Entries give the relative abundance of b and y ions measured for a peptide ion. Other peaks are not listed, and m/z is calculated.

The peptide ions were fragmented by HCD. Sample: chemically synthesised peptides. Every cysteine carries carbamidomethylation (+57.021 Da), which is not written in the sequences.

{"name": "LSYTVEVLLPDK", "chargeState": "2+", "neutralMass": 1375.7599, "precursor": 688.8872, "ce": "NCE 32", "data": [[147.113, 8, "y1"], [201.123, 24, "b2"], [262.140, 8, "y2"], [359.193, 100, "y3"], [364.187, 3, "b3"], [465.234, 4, "b4"], [472.277, 29, "y4"], [564.303, 2, "b5"], [585.361, 14, "y5"], [684.429, 15, "y6"], [693.345, 1, "b6"], [792.414, 4, "b7"], [813.472, 31, "y7"], [905.498, 3, "b8"], [912.540, 24, "y8"], [1013.588, 31, "y9"], [1176.651, 14, "y10"], [1263.683, 12, "y11"]]}

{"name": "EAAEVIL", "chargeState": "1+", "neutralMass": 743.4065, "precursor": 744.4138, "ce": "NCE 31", "data": [[201.087, 70, "b2"], [245.186, 10, "y2"], [272.124, 48, "b3"], [344.254, 1, "y3"], [401.167, 100, "b4"], [500.235, 57, "b5"], [613.319, 7, "b6"]]}

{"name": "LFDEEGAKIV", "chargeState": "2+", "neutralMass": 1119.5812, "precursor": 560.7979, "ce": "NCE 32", "data": [[118.086, 18, "y1"], [231.170, 18, "y2"], [261.160, 39, "b2"], [359.265, 31, "y3"], [376.187, 28, "b3"], [430.302, 5, "y4"], [487.324, 25, "y5"], [505.229, 6, "b4"], [616.366, 16, "y6"], [634.272, 5, "b5"], [691.293, 3, "b6"], [745.409, 22, "y7"], [762.330, 14, "b7"], [860.436, 100, "y8"], [890.425, 33, "b8"], [1003.509, 11, "b9"], [1007.504, 42, "y9"]]}

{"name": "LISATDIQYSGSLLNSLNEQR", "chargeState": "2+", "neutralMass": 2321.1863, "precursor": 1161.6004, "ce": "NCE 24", "data": [[175.119, 23, "y1"], [227.175, 14, "b2"], [303.178, 28, "y2"], [314.207, 9, "b3"], [385.245, 7, "b4"], [432.220, 23, "y3"], [486.292, 12, "b5"], [546.263, 56, "y4"], [601.319, 64, "b6"], [659.347, 20, "y5"], [714.403, 41, "b7"], [746.379, 52, "y6"], [804.902, 4, "y14++"], [842.462, 31, "b8"], [860.422, 84, "y7"], [969.482, 6, "y17++"], [973.506, 63, "y8"], [1005.000, 4, "y18++"], [1005.525, 40, "b9"], [1048.516, 19, "y19++"], [1086.590, 28, "y9"], [1092.557, 14, "b10"], [1149.579, 6, "b11"], [1173.622, 22, "y10"], [1230.644, 69, "y11"], [1236.611, 11, "b12"], [1317.676, 100, "y12"], [1349.695, 7, "b13"], [1462.779, 11, "b14"], [1480.739, 71, "y13"], [1576.822, 6, "b15"], [1608.798, 67, "y14"], [1663.854, 2, "b16"], [1721.882, 17, "y15"], [1776.938, 2, "b17"], [1836.909, 13, "y16"], [1890.981, 1, "b18"], [1937.956, 6, "y17"]]}